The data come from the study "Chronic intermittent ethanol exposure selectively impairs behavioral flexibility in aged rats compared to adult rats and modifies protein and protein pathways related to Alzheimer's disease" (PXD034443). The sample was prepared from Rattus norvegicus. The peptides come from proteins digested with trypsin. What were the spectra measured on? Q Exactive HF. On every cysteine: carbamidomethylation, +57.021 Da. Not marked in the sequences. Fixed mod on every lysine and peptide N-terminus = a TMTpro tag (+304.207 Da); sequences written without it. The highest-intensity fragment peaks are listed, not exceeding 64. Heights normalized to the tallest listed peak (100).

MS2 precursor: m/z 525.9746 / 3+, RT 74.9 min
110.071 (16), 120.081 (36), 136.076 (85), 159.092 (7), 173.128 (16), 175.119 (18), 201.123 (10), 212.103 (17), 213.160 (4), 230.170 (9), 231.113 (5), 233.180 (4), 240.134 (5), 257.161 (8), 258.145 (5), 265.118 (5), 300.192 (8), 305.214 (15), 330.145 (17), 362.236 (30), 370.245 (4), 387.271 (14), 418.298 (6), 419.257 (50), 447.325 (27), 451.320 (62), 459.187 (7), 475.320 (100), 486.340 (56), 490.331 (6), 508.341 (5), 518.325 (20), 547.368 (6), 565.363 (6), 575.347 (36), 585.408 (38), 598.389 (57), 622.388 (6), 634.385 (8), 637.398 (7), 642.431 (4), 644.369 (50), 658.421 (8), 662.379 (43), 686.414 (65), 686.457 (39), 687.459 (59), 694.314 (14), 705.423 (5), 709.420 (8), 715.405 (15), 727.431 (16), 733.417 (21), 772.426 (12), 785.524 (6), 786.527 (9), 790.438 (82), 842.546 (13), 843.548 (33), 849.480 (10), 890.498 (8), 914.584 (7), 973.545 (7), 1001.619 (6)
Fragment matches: 451.320 is y1, 598.389 is y2, 727.431 is y3, 890.498 is y4, 362.236 is b1, 475.320 is b2, 686.414 is b4, 849.480 is b5, 709.420 is y3-H2O, 447.325 is a2, 658.421 is a4, 120.081 is imm F, 136.076 is imm Y, 305.214 is intact tag
Suggested sequence: GIPNYEFK
Estimated probability: 99%
Could also be: -
Molecular formula: C62[13C]14H116N12[15N]4O19; Monoisotopic mass: 1574.8954 Da; Precursor mass error: +4.2 ppm; Cleavages seen: 6 of 7; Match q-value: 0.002; Protein match: Ubiquitin recognition factor in ER-associated degradation protein 1 (Ufd1, Q9ES53); Precursor neutral mass: 1574.902 Da; Order taken from the database: P3-N4
Further peaks fit a co-eluting peptide: NVGSAGVTVVIVR (3+, m/z 525.66): 175.119 is y1, 387.271 is y3, 486.340 is y4, 518.325 is b2, 575.347 is b3, 585.408 is y5, 662.379 is b4, 686.457 is y6, 733.417 is b5, 785.524 is y7, 790.438 is b6, 842.546 is y8